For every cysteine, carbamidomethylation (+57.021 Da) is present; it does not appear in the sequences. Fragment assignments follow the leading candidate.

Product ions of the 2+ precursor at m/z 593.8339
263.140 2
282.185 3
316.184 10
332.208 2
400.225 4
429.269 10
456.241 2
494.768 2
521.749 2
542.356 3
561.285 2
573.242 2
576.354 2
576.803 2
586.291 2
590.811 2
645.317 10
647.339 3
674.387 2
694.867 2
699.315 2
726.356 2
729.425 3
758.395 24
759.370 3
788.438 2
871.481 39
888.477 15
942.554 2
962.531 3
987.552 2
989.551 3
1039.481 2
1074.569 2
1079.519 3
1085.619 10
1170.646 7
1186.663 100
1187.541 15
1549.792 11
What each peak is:
400.225	y3+ +PQR
645.317	y5+ +MN
758.395	y6+ +L
871.481	y7+ +I
1085.619	y8+ +K[hydroxyisobutyryl]
316.184	b2+ +TK[hydroxyisobutyryl]
429.269	b3+ +I
542.356	b4+ +L
1186.663	p+
First choice: TK[hydroxyisobutyryl]ILMNPQR 0.90
Intensity explained: 66%; Backbone bonds with an ion: 5 of 8; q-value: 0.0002; Protein: Elongation factor G, mitochondrial (Gfm1, Q8K0D5); Location: 339-347; Protein's organism: Mus musculus; Neutral mass: 1185.653 Da

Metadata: The sample was obtained from Mus musculus. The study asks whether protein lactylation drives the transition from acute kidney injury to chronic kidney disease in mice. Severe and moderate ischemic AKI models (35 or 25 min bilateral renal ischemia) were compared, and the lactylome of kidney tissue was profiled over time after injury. The sample: material: kidney. Protease: trypsin. Acquisition was done on timsTOF Pro. Note that fragments of known charge are reported as if singly charged.